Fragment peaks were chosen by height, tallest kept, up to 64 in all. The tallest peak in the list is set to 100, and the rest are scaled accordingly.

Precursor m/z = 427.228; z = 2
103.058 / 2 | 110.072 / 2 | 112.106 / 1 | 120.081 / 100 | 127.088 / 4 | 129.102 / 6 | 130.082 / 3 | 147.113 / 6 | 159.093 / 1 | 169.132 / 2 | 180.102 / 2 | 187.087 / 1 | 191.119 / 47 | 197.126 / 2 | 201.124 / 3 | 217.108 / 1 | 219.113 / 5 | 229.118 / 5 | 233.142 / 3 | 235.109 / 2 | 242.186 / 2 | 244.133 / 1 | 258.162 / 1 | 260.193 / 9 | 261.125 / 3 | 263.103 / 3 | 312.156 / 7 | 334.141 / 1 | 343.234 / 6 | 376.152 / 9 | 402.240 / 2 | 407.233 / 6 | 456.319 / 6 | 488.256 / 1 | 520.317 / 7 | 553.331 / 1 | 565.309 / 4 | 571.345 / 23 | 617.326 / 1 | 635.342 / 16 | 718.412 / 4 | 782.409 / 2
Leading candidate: AFDLM(ox)LK
Reliability: 60%
Other possibilities: AFDIM(ox)LK [35%]
These differ only by I and L, which have the same mass.
Fragment ions (first sequence):
120.08 immonium F
129.10 y1-H2O
147.11 y1
191.12 a2
201.12 int. DL-CO
219.11 b2
229.12 int. DL
235.11 int. FD-CO
242.19 y2-H2O
260.19 y2
261.13 int. LM(ox)
263.10 int. FD
334.14 b3
343.23 y3-CH4SO
376.15 int. DLM(ox)
407.23 y3
456.32 y4-CH4SO
520.32 y4
571.35 y5-CH4SO
617.33 y5-H2O
635.34 y5
718.41 y6-CH4SO
782.41 y6

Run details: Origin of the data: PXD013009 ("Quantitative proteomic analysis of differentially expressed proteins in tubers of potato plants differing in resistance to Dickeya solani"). The analysed material came from Solanum tuberosum. The sample: material: tuber tissue. Proteolysis was carried out with trypsin. What were the spectra measured on? Q Exactive.